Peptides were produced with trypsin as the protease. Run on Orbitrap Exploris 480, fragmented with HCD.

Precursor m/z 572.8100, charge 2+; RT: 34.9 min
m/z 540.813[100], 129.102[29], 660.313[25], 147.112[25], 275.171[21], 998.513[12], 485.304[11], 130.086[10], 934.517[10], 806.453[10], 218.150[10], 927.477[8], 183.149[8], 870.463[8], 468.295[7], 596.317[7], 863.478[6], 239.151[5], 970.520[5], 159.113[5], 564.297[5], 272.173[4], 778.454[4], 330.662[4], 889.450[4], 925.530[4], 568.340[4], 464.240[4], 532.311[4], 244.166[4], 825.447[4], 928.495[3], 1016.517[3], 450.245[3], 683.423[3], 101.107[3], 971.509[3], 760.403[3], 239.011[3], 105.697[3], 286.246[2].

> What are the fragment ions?
147.112 is y(1)+ +K, 218.150 is y(2)+ +A, 275.171 is y(3)+ +G, 485.304 is y(5)+ +PI, 760.403 is y(7)+ +QM(ox), 889.450 is y(8)+ +E, 660.313 is b(5)+, 330.662 is b(5)++, 870.463 is b(7)+ +PI, 927.477 is b(8)+ +G, 464.240 is b(8)++, 998.513 is b(9)+ +A, 129.102 is y(1)-H2O+, 130.086 is y(1)-NH3+, 825.447 is y(8)-CH4SO+, 239.151 is b(2)-NH3+, 596.317 is b(5)-CH4SO+, 806.453 is b(7)-CH4SO+, 863.478 is b(8)-CH4SO+, 934.517 is b(9)-CH4SO+, 970.520 is a(9)+, 540.813 is precursor-CH4SO++, 564.297 is precursor-NH3++, 101.107 is K immonium

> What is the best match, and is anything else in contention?
1) VREQM(ox)PIGAK - very high, 99%

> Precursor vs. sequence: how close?
The mass error is -1.4 ppm, as the calculated m/z is 572.8108.